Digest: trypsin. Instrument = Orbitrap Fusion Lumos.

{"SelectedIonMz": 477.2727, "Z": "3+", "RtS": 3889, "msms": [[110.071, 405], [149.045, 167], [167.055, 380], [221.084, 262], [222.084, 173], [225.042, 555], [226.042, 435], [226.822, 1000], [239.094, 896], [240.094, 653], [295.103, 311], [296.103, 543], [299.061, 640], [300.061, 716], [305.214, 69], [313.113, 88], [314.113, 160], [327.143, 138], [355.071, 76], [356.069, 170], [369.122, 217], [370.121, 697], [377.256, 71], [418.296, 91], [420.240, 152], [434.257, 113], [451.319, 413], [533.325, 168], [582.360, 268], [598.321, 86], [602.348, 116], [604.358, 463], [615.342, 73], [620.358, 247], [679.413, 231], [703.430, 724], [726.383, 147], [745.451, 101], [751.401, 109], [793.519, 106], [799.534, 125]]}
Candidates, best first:
1. [TMTpro]-DLSMPMK[TMTpro] (confidence 90%)
PTMs: a TMTpro tag on the N-terminus and a TMTpro tag on K7 | Chemical formula: C50[13C]14H110N10[15N]4O17S2 | Calculated monoisotopic mass: 1428.7966 Da | Backbone bonds with an ion: 6 of 6 | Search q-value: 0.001 | Observed mass: 1428.796 Da | Stretches of unproven order: none
Fragment annotation: y1 451.319, y2 582.360, y3 679.413, b1 420.240, b2 533.325, b3 620.358, b4 751.401, b3-H2O 602.348, tag ion 305.214